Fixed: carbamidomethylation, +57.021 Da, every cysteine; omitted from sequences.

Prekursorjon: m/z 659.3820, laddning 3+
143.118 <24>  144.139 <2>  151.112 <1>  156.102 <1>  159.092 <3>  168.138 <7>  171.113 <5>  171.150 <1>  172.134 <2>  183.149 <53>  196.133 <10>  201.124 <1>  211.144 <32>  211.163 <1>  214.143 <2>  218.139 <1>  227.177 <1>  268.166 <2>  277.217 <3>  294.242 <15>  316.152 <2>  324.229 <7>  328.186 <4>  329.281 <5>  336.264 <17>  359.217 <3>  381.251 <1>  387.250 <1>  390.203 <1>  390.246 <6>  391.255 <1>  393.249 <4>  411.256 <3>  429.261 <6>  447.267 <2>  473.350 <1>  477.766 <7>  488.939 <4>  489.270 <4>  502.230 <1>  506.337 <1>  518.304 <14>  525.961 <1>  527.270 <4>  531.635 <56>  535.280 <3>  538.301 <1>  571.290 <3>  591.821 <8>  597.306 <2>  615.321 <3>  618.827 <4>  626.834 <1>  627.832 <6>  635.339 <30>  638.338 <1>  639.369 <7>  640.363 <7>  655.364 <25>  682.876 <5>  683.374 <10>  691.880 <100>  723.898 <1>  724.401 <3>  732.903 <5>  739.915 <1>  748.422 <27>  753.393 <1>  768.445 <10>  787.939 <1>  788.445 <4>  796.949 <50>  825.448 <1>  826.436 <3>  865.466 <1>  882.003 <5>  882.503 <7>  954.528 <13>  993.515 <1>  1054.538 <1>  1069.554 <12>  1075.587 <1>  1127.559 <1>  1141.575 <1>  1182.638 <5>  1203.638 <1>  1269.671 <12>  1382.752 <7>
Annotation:
mz,ion
143.118,int GI-CO
159.092,imm(W)
171.113,int GI
183.149,int IP-CO
201.124,int LS
211.144,int IP
227.177,int IL
268.166,int GIP
316.152,int SLD
324.229,int IPI
328.186,y5^2
381.251,int GIPI
390.246,y3
477.766,y7^2
502.230,int SLDW
518.304,y4
535.280,y8^2
591.821,y9^2
635.339,y10^2
638.338,y5-NH3
639.369,int PILSLD
655.364,y5
682.876,y11-H2O^2
683.374,y11-NH3^2
691.880,y11^2
739.915,y12-NH3^2
748.422,y12^2
768.445,y6
787.939,y13-H2O^2
796.949,y13^2
882.003,y15^2
882.503,y15^2 isotope
954.528,y7
1069.554,y8
1182.638,y9
1269.671,y10
1382.752,y11
Best match: GRGIPILSLDWLHQSRK
Estimated confidence: 0.90
Competing matches: none
Modifications: none; Calculated monoisotopic mass: 1975.1116 Da; Error: +6.4 ppm; Share of listed intensity explained: 70%; Cleavages seen: 12 of 16; Protein match: Mediator of DNA damage checkpoint protein 1 (MDC1, Q14676); Location: 1942-1958; Protein's organism: Homo sapiens; Neutral mass: 1975.124 Da

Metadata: The sample was sourced from Homo sapiens. The sample: strain: U2OS; treatment: hydroxyurea; time: 24 h; extract: His10-SUMO-2 conjugate purification (denaturing). Fragmentation = HCD.